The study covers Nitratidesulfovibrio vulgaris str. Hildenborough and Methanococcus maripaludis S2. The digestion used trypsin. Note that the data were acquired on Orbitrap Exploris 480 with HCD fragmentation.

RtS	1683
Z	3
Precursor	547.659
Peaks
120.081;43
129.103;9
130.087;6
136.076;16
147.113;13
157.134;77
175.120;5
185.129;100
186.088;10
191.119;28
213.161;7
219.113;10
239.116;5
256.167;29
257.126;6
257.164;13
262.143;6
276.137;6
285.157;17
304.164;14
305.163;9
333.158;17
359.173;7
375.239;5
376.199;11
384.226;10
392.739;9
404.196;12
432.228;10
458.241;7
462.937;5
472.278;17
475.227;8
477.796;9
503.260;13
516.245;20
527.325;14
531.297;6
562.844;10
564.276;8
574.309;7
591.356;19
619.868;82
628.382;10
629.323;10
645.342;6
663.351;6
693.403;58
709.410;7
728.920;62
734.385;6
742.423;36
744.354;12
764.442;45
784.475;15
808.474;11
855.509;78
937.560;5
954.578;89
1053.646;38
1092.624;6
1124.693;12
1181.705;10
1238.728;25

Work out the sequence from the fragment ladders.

Precursor: m/z 547.659; charge: 3+; neutral mass: 1639.955 Da.

Stepping through the y ions from the C-terminus, beginning from water plus a proton (19.018):
y1 147.113: +128.095 = K
y2 262.143: +115.030 = D
y4 472.278: +210.135 = possibly L/I + P (order not shown)
y5 628.382: +156.104 = R
y6 742.423: +114.041 = N
y7 855.509: +113.086 = L/I
y8 954.578: +99.069 = V
y9 1053.646: +99.068 = V
y10 1124.693: +71.047 = A
y11 1181.705: +57.012 = G
y12 1238.728: +57.023 = G
Gap between the last y ion and the whole peptide (MH+): 402.23 = an unread stretch

The b-ion series, read from the N-terminus, with a start of 1.007 (one proton):
b2 185.129: +184.122 = possibly A + L/I (order not shown)
b3 256.167: +71.038 = A

From b 256.167, y 1238.728 and the neutral mass: 147.07 = F

Combined: [gap 184.122]AFGGAVVLNR[gap 210.135]DK. These steps give only the mass of each gap. Each L may be isoleucine.

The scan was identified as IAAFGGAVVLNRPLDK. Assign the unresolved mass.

Gap 184.122 -> IA (184.121)
Gap 210.135 -> PL (210.137)
The peptide's calculated mass is 1639.941 Da.

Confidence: confident, 99%
Fragment annotation: 147.113 is y1, 262.143 is y2, 472.278 is y4, 628.382 is y5, 742.423 is y6, 855.509 is y7, 954.578 is y8, 477.796 is y8²⁺, 1053.646 is y9, 527.325 is y9²⁺, 1124.693 is y10, 562.844 is y10²⁺, 1181.705 is y11, 591.356 is y11²⁺, 1238.728 is y12, 619.868 is y12²⁺, 693.403 is y13²⁺, 728.920 is y14²⁺, 764.442 is y15²⁺, 185.129 is b2, 256.167 is b3, 129.103 is y1-H2O, 130.087 is y1-NH3, 937.560 is y8-NH3, 157.134 is a2, 186.088 is internal GGA, 191.119 is internal AF-CO, 213.161 is internal VL, 219.113 is internal AF, 276.137 is internal AFG, 285.157 is internal GGAV, 333.158 is internal AFGG, 120.081 is F immonium